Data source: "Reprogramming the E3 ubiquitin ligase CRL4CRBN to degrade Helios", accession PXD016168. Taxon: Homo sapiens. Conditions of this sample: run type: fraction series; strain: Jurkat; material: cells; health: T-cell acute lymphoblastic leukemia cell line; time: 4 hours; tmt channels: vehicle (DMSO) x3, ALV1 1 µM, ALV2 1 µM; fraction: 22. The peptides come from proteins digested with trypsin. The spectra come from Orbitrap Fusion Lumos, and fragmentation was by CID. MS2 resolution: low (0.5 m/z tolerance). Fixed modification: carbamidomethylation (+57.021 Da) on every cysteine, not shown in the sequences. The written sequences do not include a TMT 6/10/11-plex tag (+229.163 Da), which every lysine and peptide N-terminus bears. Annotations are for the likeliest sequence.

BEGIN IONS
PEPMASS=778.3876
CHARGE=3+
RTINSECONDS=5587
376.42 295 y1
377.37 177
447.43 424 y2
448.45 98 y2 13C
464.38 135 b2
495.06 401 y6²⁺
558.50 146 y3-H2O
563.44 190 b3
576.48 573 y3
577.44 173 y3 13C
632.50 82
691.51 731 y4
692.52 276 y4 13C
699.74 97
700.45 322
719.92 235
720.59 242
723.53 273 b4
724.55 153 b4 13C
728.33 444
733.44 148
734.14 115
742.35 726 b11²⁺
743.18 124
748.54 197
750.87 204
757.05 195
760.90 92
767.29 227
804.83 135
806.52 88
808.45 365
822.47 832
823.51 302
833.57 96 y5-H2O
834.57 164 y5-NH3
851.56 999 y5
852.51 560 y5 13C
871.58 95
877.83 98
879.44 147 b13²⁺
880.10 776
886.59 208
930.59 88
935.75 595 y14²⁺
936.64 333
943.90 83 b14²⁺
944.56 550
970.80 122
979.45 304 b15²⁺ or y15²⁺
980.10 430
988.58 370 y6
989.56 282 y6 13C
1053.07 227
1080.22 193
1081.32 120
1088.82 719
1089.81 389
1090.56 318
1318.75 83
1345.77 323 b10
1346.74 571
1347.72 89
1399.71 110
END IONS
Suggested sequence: FSVCVLGD(-h2o)QQHCDEAK (highly likely)
Calculated mass: 2332.1346 Da
Precursor error: +2.7 ppm
Matched intensity: 46%
Backbone bonds with an ion: 9 of 15
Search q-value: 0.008
From protein: Large ribosomal subunit protein uL1 (RPL10A, P62906)
Organism: Homo sapiens
Order not shown by the fragments: F1-S2, V5-Q10